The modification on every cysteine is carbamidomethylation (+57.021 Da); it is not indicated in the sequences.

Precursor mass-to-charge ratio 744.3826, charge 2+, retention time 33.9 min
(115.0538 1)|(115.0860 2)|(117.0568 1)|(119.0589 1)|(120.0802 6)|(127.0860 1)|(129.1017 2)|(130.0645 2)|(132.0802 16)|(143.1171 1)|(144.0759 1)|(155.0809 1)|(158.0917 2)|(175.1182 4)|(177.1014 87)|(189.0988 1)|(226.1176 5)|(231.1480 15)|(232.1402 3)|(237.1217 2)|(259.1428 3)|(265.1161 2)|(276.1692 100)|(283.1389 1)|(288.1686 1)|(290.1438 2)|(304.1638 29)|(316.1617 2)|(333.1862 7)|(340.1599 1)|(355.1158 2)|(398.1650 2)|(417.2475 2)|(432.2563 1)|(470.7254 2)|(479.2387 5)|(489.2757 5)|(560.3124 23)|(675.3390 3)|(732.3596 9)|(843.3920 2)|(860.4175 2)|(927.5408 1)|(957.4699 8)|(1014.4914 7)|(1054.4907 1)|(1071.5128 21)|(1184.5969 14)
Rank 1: unidentified

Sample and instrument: Digestion enzyme: trypsin. Fragmented by HCD.